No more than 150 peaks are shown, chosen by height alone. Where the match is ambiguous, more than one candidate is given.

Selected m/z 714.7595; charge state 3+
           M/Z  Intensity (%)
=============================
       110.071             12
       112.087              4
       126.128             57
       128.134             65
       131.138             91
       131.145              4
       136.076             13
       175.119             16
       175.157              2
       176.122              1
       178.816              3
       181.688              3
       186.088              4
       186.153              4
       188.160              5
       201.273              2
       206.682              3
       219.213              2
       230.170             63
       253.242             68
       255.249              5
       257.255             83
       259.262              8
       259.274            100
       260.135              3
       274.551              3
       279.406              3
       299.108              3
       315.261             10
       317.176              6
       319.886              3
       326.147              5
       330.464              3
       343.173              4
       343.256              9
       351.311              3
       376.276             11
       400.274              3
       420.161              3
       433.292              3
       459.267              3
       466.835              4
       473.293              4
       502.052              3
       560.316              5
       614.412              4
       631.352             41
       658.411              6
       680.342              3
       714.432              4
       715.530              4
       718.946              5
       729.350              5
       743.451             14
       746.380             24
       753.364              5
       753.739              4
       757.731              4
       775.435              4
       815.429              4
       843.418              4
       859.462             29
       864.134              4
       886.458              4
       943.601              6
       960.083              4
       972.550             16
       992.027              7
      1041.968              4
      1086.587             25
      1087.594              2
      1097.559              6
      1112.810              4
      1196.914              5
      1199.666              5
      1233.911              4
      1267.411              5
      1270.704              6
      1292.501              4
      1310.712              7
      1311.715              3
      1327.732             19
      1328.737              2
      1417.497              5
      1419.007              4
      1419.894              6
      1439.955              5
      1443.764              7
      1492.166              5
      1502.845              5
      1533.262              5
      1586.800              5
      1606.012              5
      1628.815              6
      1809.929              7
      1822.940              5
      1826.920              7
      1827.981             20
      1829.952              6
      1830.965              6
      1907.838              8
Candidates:
1. (+229.16)-LK(+229.16)DQINILDATVGQR	0.99
Elemental formula: C88[13C]8H166N24[15N]2O28 | Monoisotopic mass: 2141.2574 Da | Intensity explained: 46% | Backbone bonds with an ion: 11 of 14 | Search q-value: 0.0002 | Species: Mytilus galloprovincialis | Observed mass: 2141.257 Da | Stretches of unproven order: K2-D3, V12-Q14
Peak labels:
- Imm-R-NH3, 112.087
- reporter, 126.128
- reporter, 128.134
- reporter, 131.138
- reporter, 131.145
- y1, 175.119
- y1 isotope, 176.122
- intact tag, 230.170
- a1, 315.261
- y3-NH3, 343.173
- b1, 343.256
- y4, 459.267
- y5, 560.316
- y6, 631.352
- internal K(+229.16)DQI, 714.432
- y7-NH3, 729.350
- y7, 746.380
- y8, 859.462
- b4, 943.601
- y9, 972.550
- y10, 1086.587
- y10 isotope, 1087.594
- y11, 1199.666
- y12-NH3, 1310.712
- y12-NH3 isotope, 1311.715
- y12, 1327.732
- y12 isotope, 1328.737

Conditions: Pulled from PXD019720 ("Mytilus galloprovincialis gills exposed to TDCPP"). The sample material stems from Mytilus galloprovincialis. Experimental condition: run type: fraction series; material: gills; mixed conditions: control, solvent control (acetone) and TDCPP 10 µg/L at 7 and 28 days; extract: high pH reversed-phase peptide fraction; fraction: fraction 7. Proteins were digested with trypsin. Spectra from LTQ Orbitrap Elite.